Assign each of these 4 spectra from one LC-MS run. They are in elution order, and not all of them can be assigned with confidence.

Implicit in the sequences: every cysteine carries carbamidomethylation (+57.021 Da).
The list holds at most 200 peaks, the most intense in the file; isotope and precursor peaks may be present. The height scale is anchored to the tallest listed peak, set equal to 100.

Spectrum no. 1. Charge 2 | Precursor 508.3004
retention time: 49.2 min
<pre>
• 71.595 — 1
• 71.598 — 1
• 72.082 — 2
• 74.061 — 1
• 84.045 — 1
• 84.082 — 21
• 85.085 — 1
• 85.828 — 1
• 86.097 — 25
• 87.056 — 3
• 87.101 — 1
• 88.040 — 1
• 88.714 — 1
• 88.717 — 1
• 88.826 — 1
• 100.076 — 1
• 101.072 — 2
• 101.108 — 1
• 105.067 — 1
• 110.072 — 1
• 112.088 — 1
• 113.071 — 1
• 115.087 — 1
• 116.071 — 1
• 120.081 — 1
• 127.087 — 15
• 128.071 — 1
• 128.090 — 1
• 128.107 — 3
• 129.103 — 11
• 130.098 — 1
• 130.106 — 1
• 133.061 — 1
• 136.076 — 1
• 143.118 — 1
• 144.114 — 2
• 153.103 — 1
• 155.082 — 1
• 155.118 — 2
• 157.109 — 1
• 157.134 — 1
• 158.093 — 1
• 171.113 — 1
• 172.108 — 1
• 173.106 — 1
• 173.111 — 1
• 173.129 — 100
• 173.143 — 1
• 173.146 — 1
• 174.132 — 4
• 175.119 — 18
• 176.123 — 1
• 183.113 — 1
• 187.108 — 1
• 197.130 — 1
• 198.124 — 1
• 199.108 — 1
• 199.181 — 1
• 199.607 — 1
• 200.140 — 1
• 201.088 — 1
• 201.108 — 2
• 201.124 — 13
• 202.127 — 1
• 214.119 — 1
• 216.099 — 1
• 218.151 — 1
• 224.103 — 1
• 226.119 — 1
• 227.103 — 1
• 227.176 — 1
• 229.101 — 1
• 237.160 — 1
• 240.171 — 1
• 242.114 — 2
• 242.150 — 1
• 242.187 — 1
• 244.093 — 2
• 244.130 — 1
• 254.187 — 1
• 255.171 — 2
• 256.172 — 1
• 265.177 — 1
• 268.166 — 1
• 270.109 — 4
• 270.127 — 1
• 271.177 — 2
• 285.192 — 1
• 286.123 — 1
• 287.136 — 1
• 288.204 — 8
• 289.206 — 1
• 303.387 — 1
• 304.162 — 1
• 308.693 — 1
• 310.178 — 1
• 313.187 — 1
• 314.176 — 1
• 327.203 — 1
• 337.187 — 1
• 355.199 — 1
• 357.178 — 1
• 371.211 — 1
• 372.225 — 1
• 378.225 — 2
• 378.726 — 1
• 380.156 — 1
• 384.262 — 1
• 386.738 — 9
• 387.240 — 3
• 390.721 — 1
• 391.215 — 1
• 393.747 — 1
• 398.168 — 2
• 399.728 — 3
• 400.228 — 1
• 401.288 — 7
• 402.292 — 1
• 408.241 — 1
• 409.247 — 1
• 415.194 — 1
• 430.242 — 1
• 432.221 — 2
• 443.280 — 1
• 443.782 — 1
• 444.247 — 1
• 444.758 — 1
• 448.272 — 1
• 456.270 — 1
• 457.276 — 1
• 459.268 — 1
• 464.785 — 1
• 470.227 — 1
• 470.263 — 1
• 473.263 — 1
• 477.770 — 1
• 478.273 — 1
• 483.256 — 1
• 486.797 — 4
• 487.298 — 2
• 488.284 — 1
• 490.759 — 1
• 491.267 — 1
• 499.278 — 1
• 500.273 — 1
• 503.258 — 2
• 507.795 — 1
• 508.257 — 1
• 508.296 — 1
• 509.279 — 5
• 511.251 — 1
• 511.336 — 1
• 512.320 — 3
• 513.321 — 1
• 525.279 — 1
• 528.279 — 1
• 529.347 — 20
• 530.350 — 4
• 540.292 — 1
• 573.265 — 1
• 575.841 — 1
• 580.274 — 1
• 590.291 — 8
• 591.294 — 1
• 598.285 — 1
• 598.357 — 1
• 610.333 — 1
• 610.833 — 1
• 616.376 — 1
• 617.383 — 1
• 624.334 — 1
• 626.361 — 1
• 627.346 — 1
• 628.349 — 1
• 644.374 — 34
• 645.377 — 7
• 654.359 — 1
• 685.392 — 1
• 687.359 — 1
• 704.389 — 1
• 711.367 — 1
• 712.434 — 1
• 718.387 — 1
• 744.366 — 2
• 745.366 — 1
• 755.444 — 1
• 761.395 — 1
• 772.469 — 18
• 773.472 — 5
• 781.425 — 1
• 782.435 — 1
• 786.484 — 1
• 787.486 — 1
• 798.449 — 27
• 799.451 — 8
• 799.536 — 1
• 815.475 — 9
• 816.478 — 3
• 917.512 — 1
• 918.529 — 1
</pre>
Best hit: SIK(carb)DQIIR (70%) / (carb)-SIKDQIIR (20%)
The site of the modification is ambiguous.
What each peak is for the leading candidate: a2+ (173.129), y5+ (644.374), y6-NH3+ (798.449), imm. L/I (86.097), y4+ (529.347), y1+ (175.119), b2+ (201.124), y6+ (815.475), y2+ (288.204), y6-NH3+ M+1 (799.451), y5+ M+1 (645.377), y3+ (401.288), a2+ M+1 (174.132), y4+ M+1 (530.350), y6+ M+1 (816.478), y4-NH3+ (512.320), y6-NH3++ (399.728), imm. Q (101.072), internal-DQ (244.093), y2-NH3+ (271.177), internal-DQI (357.178), y5-NH3+ (627.346), b3+ (372.225), y1-NH3+ (158.093), b3-NH3+ (355.199), internal-K(carb)D (287.136), imm. Q-NH3 (84.045), imm. R-NH3 (112.088), y1+ M+1 (176.123), b2+ M+1 (202.127), y4-H2O+ (511.336), imm. L/I M+1 (87.101), y6++ (408.241), y3+ M+1 (402.292), internal-K(carb)DQ (415.194), internal-II-CO (199.181), y6-NH3++ M+1 (400.228), y4++ (265.177), y7++ (464.785), y4-NH3+ M+1 (513.321), internal-II (227.176), y3-NH3+ (384.262), b2-H2O+ (183.113), y7-NH3++ (456.270), imm. D (88.040), y5-NH3++ (314.176), internal-IK(carb) (285.192), precursor++ (508.296), y2+ M+1 (289.206), b4++ (244.130), internal-DQII (470.263), internal-IK(carb)DQ (528.279), b5-NH3+ (598.285), y1-H2O+ (157.109), b4-NH3+ (470.227), y5-H2O+ (626.361), internal-QI (242.150), internal-DQ-CO (216.099), y5-NH3+ M+1 (628.349), b6-NH3+ (711.367)

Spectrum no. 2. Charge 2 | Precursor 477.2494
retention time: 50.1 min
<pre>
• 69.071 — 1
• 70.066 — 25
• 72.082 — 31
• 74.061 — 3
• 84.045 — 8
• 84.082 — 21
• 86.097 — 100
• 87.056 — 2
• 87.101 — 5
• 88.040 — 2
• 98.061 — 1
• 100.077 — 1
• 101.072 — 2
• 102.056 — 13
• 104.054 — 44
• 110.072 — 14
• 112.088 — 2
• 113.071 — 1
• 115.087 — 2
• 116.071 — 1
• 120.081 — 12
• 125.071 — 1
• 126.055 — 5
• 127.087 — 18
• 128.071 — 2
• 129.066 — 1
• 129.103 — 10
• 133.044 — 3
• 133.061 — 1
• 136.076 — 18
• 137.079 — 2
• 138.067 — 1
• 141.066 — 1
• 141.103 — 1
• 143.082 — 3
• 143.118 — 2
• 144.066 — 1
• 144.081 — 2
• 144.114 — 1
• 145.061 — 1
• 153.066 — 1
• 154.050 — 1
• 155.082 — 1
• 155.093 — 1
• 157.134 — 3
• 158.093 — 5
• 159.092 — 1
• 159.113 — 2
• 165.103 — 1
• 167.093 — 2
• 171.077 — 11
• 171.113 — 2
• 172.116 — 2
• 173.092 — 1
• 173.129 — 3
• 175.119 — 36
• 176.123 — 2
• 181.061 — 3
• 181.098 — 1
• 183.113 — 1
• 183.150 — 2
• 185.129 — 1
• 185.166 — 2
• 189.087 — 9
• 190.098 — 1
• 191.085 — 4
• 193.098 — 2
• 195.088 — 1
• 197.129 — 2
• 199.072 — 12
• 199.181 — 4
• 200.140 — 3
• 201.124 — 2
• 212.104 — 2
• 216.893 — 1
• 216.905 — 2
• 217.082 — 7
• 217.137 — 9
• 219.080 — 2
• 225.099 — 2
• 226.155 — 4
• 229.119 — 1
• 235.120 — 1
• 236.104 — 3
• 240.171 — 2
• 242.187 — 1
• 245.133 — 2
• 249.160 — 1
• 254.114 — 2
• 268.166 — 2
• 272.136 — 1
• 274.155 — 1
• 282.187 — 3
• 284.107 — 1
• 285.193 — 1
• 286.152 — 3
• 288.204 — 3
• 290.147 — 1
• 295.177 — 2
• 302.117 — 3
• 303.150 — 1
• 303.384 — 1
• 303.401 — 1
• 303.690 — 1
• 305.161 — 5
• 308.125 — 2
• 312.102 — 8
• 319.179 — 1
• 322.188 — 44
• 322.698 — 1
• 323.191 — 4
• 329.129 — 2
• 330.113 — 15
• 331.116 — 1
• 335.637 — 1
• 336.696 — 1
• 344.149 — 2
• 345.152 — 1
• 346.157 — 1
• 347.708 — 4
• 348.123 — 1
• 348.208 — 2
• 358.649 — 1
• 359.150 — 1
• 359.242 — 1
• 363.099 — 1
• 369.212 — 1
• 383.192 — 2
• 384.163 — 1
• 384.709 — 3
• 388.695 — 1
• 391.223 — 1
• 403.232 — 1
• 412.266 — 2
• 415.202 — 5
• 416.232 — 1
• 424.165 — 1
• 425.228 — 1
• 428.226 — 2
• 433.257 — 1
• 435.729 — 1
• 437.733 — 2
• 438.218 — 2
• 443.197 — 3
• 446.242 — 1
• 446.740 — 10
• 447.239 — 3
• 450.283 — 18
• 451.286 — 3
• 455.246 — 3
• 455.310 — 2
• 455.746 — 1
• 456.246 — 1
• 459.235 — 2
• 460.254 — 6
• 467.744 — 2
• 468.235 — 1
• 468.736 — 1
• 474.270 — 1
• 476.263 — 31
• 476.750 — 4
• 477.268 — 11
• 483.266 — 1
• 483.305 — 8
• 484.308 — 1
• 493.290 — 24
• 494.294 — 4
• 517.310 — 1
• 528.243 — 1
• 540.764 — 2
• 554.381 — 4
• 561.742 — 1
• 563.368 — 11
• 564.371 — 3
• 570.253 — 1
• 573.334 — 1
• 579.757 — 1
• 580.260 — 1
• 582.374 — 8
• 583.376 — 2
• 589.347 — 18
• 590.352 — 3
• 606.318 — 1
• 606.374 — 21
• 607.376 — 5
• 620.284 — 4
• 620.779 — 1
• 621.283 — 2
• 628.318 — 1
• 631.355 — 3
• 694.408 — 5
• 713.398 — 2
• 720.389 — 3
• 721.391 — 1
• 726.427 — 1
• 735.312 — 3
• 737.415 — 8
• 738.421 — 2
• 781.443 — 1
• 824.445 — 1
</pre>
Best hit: ESMLK(carb)FR (90%)
PTMs: carbamylation on K5
Calculated mass: 952.4800 Da
Precursor error: +4.4 ppm
What each peak is: imm. L/I (86.097), y2+ (322.188), imm. M (104.054), y1+ (175.119), y3+ (493.290), y4+ (606.374), y4-NH3+ (589.347), b3-H2O+ (330.113), a1+ (102.056), b2-H2O+ (199.072), imm. F (120.081), internal-ML-CO (217.137), a2+ (189.087), y5+ (737.415), imm. E-H2O (84.045), b2+ (217.082), y1-NH3+ (158.093), y2-NH3+ (305.161), imm. L/I M+1 (87.101), y4+ M+1 (607.376), y3+ M+1 (494.294), internal-SM-CO (191.085), y2+ M+1 (323.191), y5-NH3+ (720.389), b4-H2O+ (443.197), y4-NH3+ M+1 (590.352), imm. R-NH3 (112.088), y4-NH3++ (295.177), internal-SM (219.080), y1+ M+1 (176.123), y5+ M+1 (738.421), internal-ML (245.133), internal-LK(carb) (285.193), internal-K(carb)F (319.179), internal-MLK(carb) (416.232), b3-H2O+ M+1 (331.116), y4++ (303.690), b3+ (348.123), y6+ (824.445), y5-NH3+ M+1 (721.391), y5++ (369.212)

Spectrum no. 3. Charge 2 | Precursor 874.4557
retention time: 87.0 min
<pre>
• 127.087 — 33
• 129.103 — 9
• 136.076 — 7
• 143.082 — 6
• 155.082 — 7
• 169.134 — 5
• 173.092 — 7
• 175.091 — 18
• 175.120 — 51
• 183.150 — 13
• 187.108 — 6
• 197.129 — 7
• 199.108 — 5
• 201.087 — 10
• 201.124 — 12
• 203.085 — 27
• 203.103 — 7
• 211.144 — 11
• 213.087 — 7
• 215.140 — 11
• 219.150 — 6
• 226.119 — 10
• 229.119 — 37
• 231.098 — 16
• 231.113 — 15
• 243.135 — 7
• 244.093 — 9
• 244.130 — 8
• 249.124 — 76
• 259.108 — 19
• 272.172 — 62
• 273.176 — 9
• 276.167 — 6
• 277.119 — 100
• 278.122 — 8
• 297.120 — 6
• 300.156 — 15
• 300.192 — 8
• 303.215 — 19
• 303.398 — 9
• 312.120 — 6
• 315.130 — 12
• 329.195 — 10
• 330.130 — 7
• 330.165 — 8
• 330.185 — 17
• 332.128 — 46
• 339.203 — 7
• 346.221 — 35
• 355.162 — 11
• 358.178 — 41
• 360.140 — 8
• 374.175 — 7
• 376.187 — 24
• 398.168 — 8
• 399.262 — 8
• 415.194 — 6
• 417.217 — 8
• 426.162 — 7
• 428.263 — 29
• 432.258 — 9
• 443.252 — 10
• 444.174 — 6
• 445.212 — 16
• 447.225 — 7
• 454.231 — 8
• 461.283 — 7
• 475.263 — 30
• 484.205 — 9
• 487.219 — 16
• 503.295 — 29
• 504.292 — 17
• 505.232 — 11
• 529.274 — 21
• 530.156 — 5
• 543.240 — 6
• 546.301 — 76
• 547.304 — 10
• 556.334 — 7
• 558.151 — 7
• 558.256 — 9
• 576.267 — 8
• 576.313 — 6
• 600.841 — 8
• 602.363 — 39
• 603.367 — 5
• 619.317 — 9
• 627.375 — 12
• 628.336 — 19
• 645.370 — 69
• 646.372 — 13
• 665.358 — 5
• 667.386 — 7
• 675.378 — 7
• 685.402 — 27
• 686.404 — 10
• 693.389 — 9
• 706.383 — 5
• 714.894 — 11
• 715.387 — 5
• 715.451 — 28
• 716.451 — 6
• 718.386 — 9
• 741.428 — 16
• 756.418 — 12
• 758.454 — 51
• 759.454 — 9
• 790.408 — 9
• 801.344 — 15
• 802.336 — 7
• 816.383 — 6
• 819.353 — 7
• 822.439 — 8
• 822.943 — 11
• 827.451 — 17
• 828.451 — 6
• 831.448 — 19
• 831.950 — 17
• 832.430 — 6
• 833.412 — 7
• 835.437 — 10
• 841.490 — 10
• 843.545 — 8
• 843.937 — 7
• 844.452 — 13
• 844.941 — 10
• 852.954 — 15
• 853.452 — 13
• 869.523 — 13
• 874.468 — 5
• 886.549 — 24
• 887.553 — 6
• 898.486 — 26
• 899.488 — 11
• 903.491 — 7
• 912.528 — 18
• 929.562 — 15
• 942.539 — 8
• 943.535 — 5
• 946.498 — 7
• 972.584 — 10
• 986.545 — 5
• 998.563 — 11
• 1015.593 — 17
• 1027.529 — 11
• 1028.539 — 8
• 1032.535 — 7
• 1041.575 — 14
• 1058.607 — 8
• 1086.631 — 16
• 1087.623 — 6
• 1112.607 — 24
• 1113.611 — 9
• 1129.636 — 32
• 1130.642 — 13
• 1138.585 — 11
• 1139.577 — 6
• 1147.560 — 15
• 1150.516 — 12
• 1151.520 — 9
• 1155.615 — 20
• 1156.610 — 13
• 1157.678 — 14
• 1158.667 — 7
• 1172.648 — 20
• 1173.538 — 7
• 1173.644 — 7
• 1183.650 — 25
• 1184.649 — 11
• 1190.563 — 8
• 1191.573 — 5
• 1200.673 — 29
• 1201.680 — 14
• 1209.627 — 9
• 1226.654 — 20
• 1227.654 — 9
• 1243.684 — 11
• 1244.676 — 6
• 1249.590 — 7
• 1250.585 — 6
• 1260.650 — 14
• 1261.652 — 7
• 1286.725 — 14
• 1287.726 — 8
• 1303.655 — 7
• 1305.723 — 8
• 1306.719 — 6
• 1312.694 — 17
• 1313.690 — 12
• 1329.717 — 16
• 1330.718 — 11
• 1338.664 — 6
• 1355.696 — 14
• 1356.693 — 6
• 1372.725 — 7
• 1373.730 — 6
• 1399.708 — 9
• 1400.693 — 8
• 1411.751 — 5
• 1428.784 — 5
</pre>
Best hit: no reliable match

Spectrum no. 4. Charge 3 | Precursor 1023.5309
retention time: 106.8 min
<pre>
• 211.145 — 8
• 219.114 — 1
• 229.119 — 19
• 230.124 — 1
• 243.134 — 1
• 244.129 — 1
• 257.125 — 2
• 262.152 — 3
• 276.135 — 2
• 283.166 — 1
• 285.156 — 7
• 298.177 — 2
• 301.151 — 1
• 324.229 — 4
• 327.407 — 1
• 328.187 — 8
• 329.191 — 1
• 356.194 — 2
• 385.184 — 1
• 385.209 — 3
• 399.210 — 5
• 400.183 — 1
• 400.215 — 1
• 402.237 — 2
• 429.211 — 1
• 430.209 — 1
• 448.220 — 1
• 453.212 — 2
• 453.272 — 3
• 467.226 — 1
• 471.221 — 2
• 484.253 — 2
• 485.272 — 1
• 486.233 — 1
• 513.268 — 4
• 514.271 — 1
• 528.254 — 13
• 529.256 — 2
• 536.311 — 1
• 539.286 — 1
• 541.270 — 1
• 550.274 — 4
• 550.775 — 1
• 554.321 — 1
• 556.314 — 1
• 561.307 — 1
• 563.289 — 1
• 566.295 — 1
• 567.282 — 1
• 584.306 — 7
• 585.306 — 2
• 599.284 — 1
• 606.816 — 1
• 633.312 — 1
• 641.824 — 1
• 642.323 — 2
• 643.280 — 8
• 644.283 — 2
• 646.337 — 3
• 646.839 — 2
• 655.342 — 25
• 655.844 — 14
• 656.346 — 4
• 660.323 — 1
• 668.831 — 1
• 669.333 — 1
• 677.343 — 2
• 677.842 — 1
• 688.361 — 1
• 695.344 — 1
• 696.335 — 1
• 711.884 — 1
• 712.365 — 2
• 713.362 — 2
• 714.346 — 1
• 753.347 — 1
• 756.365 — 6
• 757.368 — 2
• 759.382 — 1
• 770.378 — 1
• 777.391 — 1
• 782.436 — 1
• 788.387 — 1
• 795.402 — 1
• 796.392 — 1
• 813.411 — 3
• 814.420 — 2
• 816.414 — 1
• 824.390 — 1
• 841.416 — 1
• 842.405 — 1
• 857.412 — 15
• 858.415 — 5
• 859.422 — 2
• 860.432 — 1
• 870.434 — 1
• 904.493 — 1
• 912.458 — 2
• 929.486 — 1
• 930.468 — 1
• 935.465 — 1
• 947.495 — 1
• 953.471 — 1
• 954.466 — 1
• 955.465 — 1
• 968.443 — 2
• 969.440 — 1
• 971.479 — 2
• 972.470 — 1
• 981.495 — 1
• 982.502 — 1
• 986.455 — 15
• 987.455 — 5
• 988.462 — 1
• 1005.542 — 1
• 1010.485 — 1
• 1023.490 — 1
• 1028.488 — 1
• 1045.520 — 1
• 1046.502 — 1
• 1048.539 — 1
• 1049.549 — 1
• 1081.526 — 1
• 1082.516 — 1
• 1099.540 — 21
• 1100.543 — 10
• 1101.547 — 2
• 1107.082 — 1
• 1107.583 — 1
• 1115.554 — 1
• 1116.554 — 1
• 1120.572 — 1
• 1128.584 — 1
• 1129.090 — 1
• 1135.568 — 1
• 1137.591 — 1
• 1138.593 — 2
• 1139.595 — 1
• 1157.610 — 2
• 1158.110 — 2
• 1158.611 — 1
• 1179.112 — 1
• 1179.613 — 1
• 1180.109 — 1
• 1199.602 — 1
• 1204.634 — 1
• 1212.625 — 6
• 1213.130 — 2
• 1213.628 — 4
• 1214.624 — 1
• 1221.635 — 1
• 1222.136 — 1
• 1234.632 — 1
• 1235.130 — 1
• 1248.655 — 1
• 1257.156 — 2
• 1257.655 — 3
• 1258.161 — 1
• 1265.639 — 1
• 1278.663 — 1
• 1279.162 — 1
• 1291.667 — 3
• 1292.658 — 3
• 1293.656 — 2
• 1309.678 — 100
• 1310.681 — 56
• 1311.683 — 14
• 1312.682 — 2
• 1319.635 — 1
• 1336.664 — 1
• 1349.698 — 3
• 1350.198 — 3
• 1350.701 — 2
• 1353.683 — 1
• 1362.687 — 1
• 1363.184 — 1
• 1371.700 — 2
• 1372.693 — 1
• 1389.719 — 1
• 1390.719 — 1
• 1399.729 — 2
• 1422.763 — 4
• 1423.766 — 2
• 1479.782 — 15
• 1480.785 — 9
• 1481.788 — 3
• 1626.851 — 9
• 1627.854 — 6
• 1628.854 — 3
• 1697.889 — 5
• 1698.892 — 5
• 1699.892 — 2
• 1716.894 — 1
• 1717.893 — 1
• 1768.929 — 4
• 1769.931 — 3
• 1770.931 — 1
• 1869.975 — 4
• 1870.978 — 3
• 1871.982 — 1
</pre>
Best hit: DIVGQAQTGTGK(carb)TAAFGIPILETIDEHSR (90%)
PTMs: carbamylation on K12
Calculated mass: 3067.5574 Da
Precursor error: +4.4 ppm
What each peak is: y11+ (1309.678), y11+ M+1 (1310.681), y11++ (655.342), y9+ (1099.540), b2+ (229.119), y8+ (986.455), y13+ (1479.782), y7+ (857.412), y11++ M+1 (655.844), y11+ M+2 (1311.683), y4+ (528.254), y9+ M+1 (1100.543), y13+ M+1 (1480.785), y14+ (1626.851), b3+ (328.187), internal-IP (211.145), y5+ (643.280), internal-VGQ (285.156), b6+ (584.306), y14+ M+1 (1627.854), y10+ (1212.625), y6+ (756.365), y8+ M+1 (987.455), y15+ (1697.889), y7+ M+1 (858.415), y3+ (399.210), y15+ M+1 (1698.892), y9++ (550.274), y10+ M+1 (1213.628), y11++ M+2 (656.346), y17+ (1869.975), b5+ (513.268), y16+ (1768.929), internal-IPI (324.229), y12+ (1422.763), y11-NH3+ (1292.658), y16+ M+1 (1769.931), y11-H2O+ (1291.667), y2+ (262.152), y17+ M+1 (1870.978), b8+ (813.411), internal-PILE (453.272), b4+ (385.209), y13+ M+2 (1481.788), y11-H2O++ (646.337), y14+ M+2 (1628.854), y4+ M+1 (529.256), b7+ (712.365), internal-GQA (257.125), y11+ M+3 (1312.682), y9+ M+2 (1101.547), b6+ M+1 (585.306), y12+ M+1 (1423.766), internal-VGQA (356.194), b14+ (1371.700), y5+ M+1 (644.283), b14-H2O++ (677.343), y15+ M+2 (1699.892), y8-H2O+ (968.443), b10+ (971.479), internal-AFG (276.135), b8+ M+1 (814.420), b13-NH3++ (642.323), y7+ M+2 (859.422), y11-NH3+ M+1 (1293.656), y6+ M+1 (757.368), y11-H2O++ M+1 (646.839), b2+ M+1 (230.124), y22++ (1179.112), a5+ (485.272), y9++ M+1 (550.775), b13-H2O++ (641.824), y24++ M+1 (1279.162), b6-NH3+ (567.282), internal-PILET (554.321), internal-GQAQ (385.184), y10+ M+2 (1214.624), y16+ M+2 (1770.931), y22++ M+1 (1179.613), y12++ (711.884), y23-NH3++ (1234.632), b7-NH3+ (695.344), y17+ M+2 (1871.982), b16++ (795.402), b10-H2O+ (953.471), y8+ M+2 (988.462), b8-NH3+ (796.392), b14-H2O++ M+1 (677.842), y21++ (1128.584), y9-H2O+ (1081.526), y9-H2O++ (541.270), y7++ (429.211), y24++ (1278.663), b12+ (1199.602), y23-NH3++ M+1 (1235.130), a6+ (556.314), y10++ (606.816), b10-H2O+ M+1 (954.466), b3+ M+1 (329.191), internal-AQT (301.151), y8-H2O+ M+1 (969.440), y26-NH3++ (1362.687), internal-TAA (244.129), y21++ M+1 (1129.090), y7+ M+3 (860.432), b6-H2O+ (566.295), b11-H2O+ (1010.485), b14-H2O+ (1353.683), b10-H2O+ M+2 (955.465), y22++ M+2 (1180.109), b14+ M+1 (1372.693), b5+ M+1 (514.271), y26-NH3++ M+1 (1363.184), y9-NH3+ (1082.516), y27+++ (947.495), internal-LE (243.134), b9+ (870.434), internal-AF (219.114), y3+ M+1 (400.215)

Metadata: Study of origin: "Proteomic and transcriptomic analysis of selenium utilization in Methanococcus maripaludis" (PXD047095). Taxonomy: Methanococcus maripaludis. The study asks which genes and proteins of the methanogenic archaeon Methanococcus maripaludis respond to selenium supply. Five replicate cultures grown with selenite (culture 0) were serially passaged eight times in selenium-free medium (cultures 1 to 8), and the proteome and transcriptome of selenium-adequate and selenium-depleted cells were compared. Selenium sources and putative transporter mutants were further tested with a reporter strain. Sample conditions: strain: JJ (DSM 2067); genome: CP026606; material: cells; medium: McSe medium. Peptides were generated by digestion with trypsin. The instrument in this experiment was Q Exactive; ions were fragmented by HCD.